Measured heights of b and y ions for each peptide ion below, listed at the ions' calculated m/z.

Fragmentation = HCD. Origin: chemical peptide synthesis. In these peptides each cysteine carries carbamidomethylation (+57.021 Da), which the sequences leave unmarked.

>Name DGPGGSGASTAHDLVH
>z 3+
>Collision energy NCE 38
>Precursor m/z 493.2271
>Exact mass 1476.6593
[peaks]
| 156.077 | 1000 | y_1
| 173.056 | 45 | b_2
| 255.145 | 96 | y_2
| 270.108 | 26 | b_3
| 310.661 | 124 | y_5^2
| 327.130 | 22 | b_4
| 346.180 | 44 | y_6^2
| 368.229 | 55 | y_3
| 384.151 | 11 | b_5
| 396.704 | 38 | y_7^2
| 440.220 | 99 | y_8^2
| 475.738 | 40 | y_9^2
| 483.256 | 112 | y_4
| 498.212 | 7 | b_12^2
| 504.249 | 77 | y_10^2
| 547.765 | 57 | y_11^2
| 576.276 | 44 | y_12^2
| 604.786 | 102 | y_13^2
| 612.268 | 6 | b_14^2
| 620.315 | 136 | y_5
| 653.313 | 7 | y_14^2
| 691.352 | 83 | y_6
| 792.400 | 57 | y_7
| 879.432 | 90 | y_8
| 950.469 | 21 | y_9
| 1007.490 | 24 | y_10
| 1151.544 | 4 | y_12
| 1208.565 | 4 | y_13
$$$$

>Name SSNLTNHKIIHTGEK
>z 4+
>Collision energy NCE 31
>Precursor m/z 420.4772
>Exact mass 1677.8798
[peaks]
| 147.113 | 1000 | y_1
| 175.071 | 313 | b_2
| 276.155 | 75 | y_2
| 286.145 | 88 | y_5^2
| 333.177 | 274 | y_3
| 402.198 | 87 | b_4
| 426.570 | 139 | y_11^3
| 434.225 | 561 | y_4
| 498.267 | 82 | b_9^2
| 531.806 | 395 | y_9^2
| 571.283 | 406 | y_5
| 588.828 | 180 | y_10^2
| 639.352 | 328 | y_11^2
| 684.367 | 247 | y_6
| 695.894 | 92 | y_12^2
| 797.452 | 142 | y_7
| 925.547 | 83 | y_8
$$$$

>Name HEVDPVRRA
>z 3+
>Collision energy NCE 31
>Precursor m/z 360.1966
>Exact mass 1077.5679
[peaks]
| 246.156 | 24 | y_2
| 251.166 | 9 | y_4^2
| 267.109 | 212 | b_2
| 299.693 | 1000 | y_5^2
| 366.177 | 51 | b_3
| 406.741 | 40 | y_7^2
| 471.262 | 102 | y_8^2
| 481.204 | 141 | b_4
$$$$

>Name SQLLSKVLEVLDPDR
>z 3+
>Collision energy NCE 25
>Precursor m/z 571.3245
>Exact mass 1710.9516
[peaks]
| 175.119 | 91 | y_1
| 194.103 | 39 | y_3^2
| 216.098 | 555 | b_2
| 308.158 | 46 | y_5^2
| 329.182 | 228 | b_3
| 387.199 | 452 | y_3
| 499.798 | 110 | b_9^2
| 502.226 | 415 | y_4
| 529.298 | 72 | b_5
| 549.332 | 108 | b_10^2
| 615.310 | 359 | y_5
| 635.854 | 175 | y_11^2
| 692.396 | 445 | y_12^2
| 714.378 | 197 | y_6
| 748.938 | 1000 | y_13^2
| 756.461 | 90 | b_7
| 843.421 | 175 | y_7
| 998.588 | 190 | b_9
| 1097.656 | 90 | b_10
$$$$

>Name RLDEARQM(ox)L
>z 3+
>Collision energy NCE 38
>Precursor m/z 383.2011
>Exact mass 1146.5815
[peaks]
| 132.102 | 100 | y_1
| 270.192 | 151 | b_2
| 371.204 | 1000 | b_6^2
| 385.219 | 530 | b_3
| 435.233 | 275 | b_7^2
| 514.262 | 246 | b_4
| 585.299 | 181 | b_5
| 741.400 | 35 | b_6
$$$$

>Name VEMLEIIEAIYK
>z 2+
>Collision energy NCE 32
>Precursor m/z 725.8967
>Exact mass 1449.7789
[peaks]
| 147.113 | 76 | y_1
| 229.118 | 1000 | b_2
| 310.176 | 237 | y_2
| 360.159 | 219 | b_3
| 368.716 | 3 | y_6^2
| 423.260 | 91 | y_3
| 425.258 | 2 | y_7^2
| 473.243 | 32 | b_4
| 494.297 | 151 | y_4
| 546.321 | 2 | y_9^2
| 602.285 | 32 | b_5
| 623.340 | 142 | y_5
| 715.370 | 14 | b_6
| 736.424 | 191 | y_6
| 828.454 | 2 | b_7
| 849.508 | 181 | y_7
| 978.551 | 237 | y_8
| 1091.635 | 119 | y_9
| 1222.675 | 104 | y_10
| 1351.718 | 18 | y_11
$$$$

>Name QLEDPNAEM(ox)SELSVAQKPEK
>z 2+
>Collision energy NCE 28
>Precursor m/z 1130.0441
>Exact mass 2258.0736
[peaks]
| 242.150 | 30 | b_2
| 373.208 | 316 | y_3
| 486.219 | 130 | b_4
| 501.303 | 118 | y_4
| 629.362 | 33 | y_5
| 700.399 | 199 | y_6
| 768.352 | 23 | b_7
| 799.467 | 33 | y_7
| 886.499 | 113 | y_8
| 887.438 | 1000 | y_16^2
| 897.395 | 26 | b_8
| 944.951 | 200 | y_17^2
| 999.583 | 37 | y_9
| 1009.473 | 97 | y_18^2
| 1215.658 | 66 | y_11
| 1362.693 | 57 | y_12
| 1491.736 | 33 | y_13
| 1773.869 | 29 | y_16
$$$$

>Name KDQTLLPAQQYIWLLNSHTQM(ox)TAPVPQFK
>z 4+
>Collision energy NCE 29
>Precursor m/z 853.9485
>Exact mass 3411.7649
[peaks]
| 147.113 | 107 | y_1
| 244.129 | 42 | b_2
| 294.181 | 105 | y_2
| 358.211 | 79 | y_6^2
| 422.240 | 47 | y_3
| 519.293 | 1000 | y_4
| 562.309 | 173 | b_10^2
| 586.320 | 212 | b_5
| 632.324 | 55 | y_11^2
| 643.841 | 242 | b_11^2
| 699.404 | 674 | b_6
| 715.414 | 527 | y_6
| 744.369 | 104 | y_13^2
| 786.451 | 115 | y_7
| 801.391 | 199 | y_14^2
| 849.434 | 141 | y_21^3
| 857.933 | 408 | y_15^2
| 867.493 | 165 | b_8
| 905.464 | 365 | y_23^3
| 914.475 | 264 | y_16^2
| 995.552 | 140 | b_9
| 1007.514 | 591 | y_17^2
| 1064.056 | 199 | y_18^2
| 1095.564 | 122 | y_28^3
| 1123.611 | 130 | b_10
| 1145.588 | 126 | y_19^2
| 1286.674 | 172 | b_11
$$$$

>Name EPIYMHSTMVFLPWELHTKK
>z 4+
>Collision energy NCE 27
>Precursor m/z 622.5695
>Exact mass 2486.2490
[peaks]
| 147.113 | 177 | y_1
| 513.314 | 45 | y_4
| 519.790 | 1000 | y_8^2
| 576.332 | 173 | y_9^2
| 618.663 | 136 | y_15^3
| 649.866 | 312 | y_10^2
| 662.343 | 251 | y_16^3
| 699.401 | 218 | y_11^2
| 716.697 | 384 | y_17^3
| 754.392 | 142 | y_18^3
| 764.921 | 102 | y_12^2
| 858.961 | 97 | y_14^2
| 927.490 | 92 | y_15^2
| 1038.573 | 369 | y_8
$$$$

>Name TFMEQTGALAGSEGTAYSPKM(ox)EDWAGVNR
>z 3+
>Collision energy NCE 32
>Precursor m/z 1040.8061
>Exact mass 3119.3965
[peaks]
| 175.119 | 130 | y_1
| 249.123 | 1000 | b_2
| 289.162 | 119 | y_2
| 380.164 | 271 | b_3
| 388.230 | 41 | y_3
| 445.252 | 203 | y_4
| 509.206 | 157 | b_4
| 516.289 | 164 | y_5
| 637.265 | 65 | b_5
| 659.814 | 135 | y_11^2
| 702.368 | 655 | y_6
| 738.313 | 45 | b_6
| 784.862 | 28 | y_13^2
| 817.395 | 124 | y_7
| 820.380 | 38 | y_14^2
| 866.371 | 59 | b_8
| 870.904 | 39 | y_15^2
| 899.415 | 96 | y_16^2
| 946.438 | 114 | y_8
| 963.936 | 61 | y_17^2
| 979.455 | 37 | b_9
| 1007.452 | 68 | y_18^2
| 1035.963 | 286 | y_19^2
| 1071.481 | 333 | y_20^2
| 1093.473 | 83 | y_9
| 1128.024 | 216 | y_21^2
| 1163.542 | 82 | y_22^2
| 1192.053 | 208 | y_23^2
| 1221.568 | 30 | y_10
| 1242.577 | 184 | y_24^2
| 1306.606 | 66 | y_25^2
| 1318.621 | 311 | y_11
| 1371.127 | 28 | y_26^2
| 1405.653 | 205 | y_12
| 1568.716 | 77 | y_13
| 1639.753 | 39 | y_14
| 1797.823 | 37 | y_16
$$$$

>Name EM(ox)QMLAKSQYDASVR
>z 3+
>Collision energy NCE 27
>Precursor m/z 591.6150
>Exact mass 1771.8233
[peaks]
| 175.119 | 46 | y_1
| 274.187 | 15 | y_2
| 277.085 | 142 | b_2
| 355.677 | 76 | y_6^2
| 361.219 | 99 | y_3
| 405.144 | 68 | b_3
| 432.257 | 306 | y_4
| 463.222 | 14 | y_8^2
| 527.270 | 552 | y_9^2
| 536.184 | 24 | b_4
| 547.283 | 421 | y_5
| 562.788 | 1000 | y_10^2
| 619.330 | 916 | y_11^2
| 684.851 | 706 | y_12^2
| 710.347 | 546 | y_6
| 720.305 | 23 | b_6
| 748.880 | 732 | y_13^2
| 822.398 | 21 | y_14^2
| 838.405 | 126 | y_7
| 925.437 | 386 | y_8
| 1053.532 | 48 | y_9
| 1124.569 | 19 | y_10
$$$$

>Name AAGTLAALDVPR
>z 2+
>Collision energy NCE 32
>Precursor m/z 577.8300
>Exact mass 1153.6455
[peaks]
| 143.081 | 209 | b_2
| 175.119 | 116 | y_1
| 200.103 | 112 | b_3
| 272.172 | 227 | y_2
| 301.151 | 219 | b_4
| 371.240 | 381 | y_3
| 414.235 | 115 | b_5
| 427.758 | 12 | y_8^2
| 485.272 | 60 | b_6
| 486.267 | 263 | y_4
| 556.309 | 34 | b_7
| 599.351 | 332 | y_5
| 670.388 | 675 | y_6
| 741.425 | 1000 | y_7
| 784.420 | 14 | b_9
| 854.509 | 383 | y_8
| 955.557 | 44 | y_9
| 1012.579 | 142 | y_10
$$$$